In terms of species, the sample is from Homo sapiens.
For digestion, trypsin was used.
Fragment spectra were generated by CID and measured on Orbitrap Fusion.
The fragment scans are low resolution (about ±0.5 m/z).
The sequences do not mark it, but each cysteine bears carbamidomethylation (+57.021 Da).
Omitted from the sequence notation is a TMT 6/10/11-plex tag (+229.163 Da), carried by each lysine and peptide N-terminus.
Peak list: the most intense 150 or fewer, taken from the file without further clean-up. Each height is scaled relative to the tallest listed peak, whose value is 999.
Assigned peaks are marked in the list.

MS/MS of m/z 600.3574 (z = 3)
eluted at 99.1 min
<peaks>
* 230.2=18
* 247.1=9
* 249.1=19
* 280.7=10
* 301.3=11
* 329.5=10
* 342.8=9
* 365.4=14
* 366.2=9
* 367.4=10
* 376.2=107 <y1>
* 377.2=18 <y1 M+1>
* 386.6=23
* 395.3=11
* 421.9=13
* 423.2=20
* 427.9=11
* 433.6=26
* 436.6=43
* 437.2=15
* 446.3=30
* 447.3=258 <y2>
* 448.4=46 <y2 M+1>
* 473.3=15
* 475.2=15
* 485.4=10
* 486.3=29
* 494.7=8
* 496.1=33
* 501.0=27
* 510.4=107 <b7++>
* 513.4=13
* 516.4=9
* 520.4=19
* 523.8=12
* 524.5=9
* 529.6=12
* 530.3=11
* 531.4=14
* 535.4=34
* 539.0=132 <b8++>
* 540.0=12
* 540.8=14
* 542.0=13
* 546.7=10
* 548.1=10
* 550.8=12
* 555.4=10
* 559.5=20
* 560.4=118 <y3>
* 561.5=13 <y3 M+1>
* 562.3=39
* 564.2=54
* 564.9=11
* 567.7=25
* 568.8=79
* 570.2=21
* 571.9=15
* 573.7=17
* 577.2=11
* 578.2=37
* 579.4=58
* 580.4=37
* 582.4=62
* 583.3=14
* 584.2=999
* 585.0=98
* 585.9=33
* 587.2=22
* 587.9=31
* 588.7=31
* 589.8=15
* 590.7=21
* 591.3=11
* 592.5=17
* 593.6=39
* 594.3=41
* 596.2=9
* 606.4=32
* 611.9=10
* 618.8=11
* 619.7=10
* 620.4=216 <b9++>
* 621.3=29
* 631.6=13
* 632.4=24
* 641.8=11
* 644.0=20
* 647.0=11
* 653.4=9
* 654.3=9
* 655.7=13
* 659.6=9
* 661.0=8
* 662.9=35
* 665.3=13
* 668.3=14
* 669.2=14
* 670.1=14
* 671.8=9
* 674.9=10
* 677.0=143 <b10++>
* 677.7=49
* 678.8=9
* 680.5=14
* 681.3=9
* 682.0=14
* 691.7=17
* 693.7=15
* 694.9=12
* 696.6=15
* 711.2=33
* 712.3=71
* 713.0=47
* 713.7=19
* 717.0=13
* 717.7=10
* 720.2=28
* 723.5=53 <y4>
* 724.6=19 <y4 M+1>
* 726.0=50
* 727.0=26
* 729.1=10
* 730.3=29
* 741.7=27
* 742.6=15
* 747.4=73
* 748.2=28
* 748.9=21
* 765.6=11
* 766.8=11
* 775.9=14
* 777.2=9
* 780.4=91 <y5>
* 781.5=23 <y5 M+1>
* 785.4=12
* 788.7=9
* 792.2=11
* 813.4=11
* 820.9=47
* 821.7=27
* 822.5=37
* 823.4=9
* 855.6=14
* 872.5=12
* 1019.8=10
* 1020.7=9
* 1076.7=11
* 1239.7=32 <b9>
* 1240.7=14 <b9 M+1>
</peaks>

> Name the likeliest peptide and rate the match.
RATVNTFGYIAK (very high, 99%)